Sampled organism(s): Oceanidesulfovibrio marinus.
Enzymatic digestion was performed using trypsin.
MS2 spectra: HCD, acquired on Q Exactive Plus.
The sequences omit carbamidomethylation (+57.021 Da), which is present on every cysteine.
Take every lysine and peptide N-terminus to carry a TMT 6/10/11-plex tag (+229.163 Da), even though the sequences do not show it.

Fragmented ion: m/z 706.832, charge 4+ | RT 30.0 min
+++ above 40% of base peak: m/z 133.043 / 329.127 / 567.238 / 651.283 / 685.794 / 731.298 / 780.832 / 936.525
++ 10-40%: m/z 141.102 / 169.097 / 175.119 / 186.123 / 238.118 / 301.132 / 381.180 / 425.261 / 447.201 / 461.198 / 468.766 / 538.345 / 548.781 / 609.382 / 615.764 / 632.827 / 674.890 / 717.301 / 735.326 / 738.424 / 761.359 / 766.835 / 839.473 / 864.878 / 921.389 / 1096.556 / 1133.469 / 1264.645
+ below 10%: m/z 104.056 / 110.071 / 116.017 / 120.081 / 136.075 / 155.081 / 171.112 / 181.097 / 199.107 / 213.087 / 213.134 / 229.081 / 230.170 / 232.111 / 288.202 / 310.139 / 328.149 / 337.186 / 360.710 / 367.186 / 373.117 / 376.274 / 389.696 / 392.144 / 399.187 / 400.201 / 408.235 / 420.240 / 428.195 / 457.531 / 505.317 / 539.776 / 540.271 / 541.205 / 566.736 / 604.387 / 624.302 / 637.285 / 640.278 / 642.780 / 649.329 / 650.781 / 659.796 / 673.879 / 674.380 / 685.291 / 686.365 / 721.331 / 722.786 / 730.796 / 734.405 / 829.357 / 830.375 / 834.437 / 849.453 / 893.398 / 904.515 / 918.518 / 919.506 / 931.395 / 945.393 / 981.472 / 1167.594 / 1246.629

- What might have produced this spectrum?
  #1 ACYHCPDPACVPACPTEAIHIR 0.99

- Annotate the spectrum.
  110.071 imm H | 133.043 imm C(cam) | 136.075 imm Y | 141.102 internal PA-CO | 169.097 internal PA | 171.112 internal PT-CO | 175.119 y1 | 181.097 internal PT-H2O | 199.107 internal PT | 213.087 internal PD | 213.134 y3^2+ | 230.170 intact tag | 288.202 y2 | 310.139 internal PDP | 328.149 internal PTE | 329.127 internal PAC | 360.710 y6-H2O^2+ | 373.117 internal CPD | 381.180 b4^2+ | 399.187 internal PTEA | 408.235 y3-NH3 | 420.240 y7^2+ | 425.261 y3 | 428.195 internal PACV | 461.198 b5^2+ | 468.766 y8^2+ | 538.345 y4 | 539.776 y9-H2O^2+ | 540.271 y9-NH3^2+ | 541.205 internal PDPAC | 548.781 y9^2+ | 567.238 b7^2+ | 609.382 y5 | 615.764 b8^2+ | 624.302 b3 | 632.827 y11^2+ | 640.278 internal PDPACV | 649.329 internal PTEAIH | 651.283 b9^2+ | 731.298 b10^2+ | 738.424 y6 | 761.359 b4 | 780.832 b11^2+ | 829.357 b12^2+ | 839.473 y7 | 864.878 b13^2+ | 893.398 a5 | 918.518 y8-H2O | 919.506 y8-NH3 | 921.389 b5 | 936.525 y8 | 1096.556 y9 | 1133.469 b7 | 1167.594 y10 | 1246.629 y11-H2O | 1264.645 y11

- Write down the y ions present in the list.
  y1, y2, y3, y4, y5, y6, y7, y8, y9, y10 and y11.

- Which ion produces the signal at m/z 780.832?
  m/z 780.832 is due to b11^2+, that is, the first 11 residues (ACYHCPDPACV), charge 2+.